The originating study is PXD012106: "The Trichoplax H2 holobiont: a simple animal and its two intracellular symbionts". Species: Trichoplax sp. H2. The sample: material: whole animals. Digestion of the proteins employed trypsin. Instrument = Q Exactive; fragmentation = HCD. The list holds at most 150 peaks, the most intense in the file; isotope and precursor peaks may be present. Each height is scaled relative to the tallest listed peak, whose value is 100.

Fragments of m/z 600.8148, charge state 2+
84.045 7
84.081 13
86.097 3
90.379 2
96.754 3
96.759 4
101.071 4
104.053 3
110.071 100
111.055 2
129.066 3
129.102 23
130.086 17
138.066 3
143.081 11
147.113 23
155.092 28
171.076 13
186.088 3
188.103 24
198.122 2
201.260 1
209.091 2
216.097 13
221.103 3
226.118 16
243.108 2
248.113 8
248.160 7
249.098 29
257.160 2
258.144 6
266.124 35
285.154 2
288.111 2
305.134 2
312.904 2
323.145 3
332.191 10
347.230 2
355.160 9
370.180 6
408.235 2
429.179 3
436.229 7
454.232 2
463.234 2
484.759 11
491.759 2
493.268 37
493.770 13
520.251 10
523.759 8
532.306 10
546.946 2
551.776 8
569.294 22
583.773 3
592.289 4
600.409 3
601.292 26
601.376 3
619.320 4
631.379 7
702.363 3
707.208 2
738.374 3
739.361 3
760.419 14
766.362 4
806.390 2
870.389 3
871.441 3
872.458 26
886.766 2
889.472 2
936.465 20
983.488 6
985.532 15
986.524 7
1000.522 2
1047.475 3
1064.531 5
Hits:
1. NTPQEVGQVTK (99%)
Modified residues: none; Theoretical neutral mass: 1199.6146 Da; Mass error: +0.4 ppm; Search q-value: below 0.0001; Order not fixed by the main ion series: N1-T2, P3-Q4, G7-Q8
Fragment ions:
84.045 imm E-H2O
84.081 imm K-NH3
101.071 imm Q
129.102 y1-H2O+
130.086 y1-NH3+
147.113 y1+
188.103 a2+
216.097 b2+
248.160 y2+
258.144 y5-NH3++
285.154 a3+
347.230 y3+
355.160 internal PQE
436.229 y8-NH3++
454.232 internal PQEV
484.759 y9-NH3++
493.268 y9++
493.770 y9++ isotope
532.306 y5+
631.379 y6+
760.419 y7+
985.532 y9+